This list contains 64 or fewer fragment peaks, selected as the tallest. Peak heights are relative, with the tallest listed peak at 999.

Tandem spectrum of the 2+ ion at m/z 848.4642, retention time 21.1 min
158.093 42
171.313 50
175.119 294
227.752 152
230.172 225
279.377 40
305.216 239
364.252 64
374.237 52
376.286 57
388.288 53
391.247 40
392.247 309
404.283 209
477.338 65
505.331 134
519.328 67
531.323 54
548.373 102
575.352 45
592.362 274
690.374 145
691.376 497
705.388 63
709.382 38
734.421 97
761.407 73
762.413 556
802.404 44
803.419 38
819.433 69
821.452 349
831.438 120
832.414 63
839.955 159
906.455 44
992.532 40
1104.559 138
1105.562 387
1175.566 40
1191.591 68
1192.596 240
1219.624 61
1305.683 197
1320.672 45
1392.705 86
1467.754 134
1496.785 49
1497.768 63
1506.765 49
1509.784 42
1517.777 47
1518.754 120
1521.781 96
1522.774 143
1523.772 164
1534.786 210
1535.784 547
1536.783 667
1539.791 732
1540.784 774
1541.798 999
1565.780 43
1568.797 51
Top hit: (+304.21)-SISPTSNSSATIAR
Match confidence: 0.99
Modified residues: a TMTpro tag on the N-terminus
Chemical formula: C64[13C]7H123N19[15N]2O26
Explained intensity: 19%
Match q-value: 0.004
From protein: Double-stranded RNA-binding protein Staufen homolog 2 (STAU2, Q9NUL3)
Protein's organism: Homo sapiens
Neutral mass: 1694.914 Da
Cleavage: one end was not made by the enzyme
Stretches of unproven order: P4-T5, A10-A13
Fragment matches: 392.247 (b1), 175.119 (y1), 592.362 (b3), 305.216 (whole tag), 839.955 (parent-NH3(2+)), 1104.559 (y11), 505.331 (b2), 819.433 (y8), 1191.591 (y12), 477.338 (a2), 364.252 (a1), 705.388 (y7), 1219.624 (b10-NH3), 531.323 (y5), 1320.672 (b11-NH3), 906.455 (y9), 802.404 (y8-NH3), 158.093 (y1-NH3)

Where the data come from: The material is from Homo sapiens. Experimental condition: material: cells. The digesting enzyme was trypsin. Note that fragmentation was by HCD.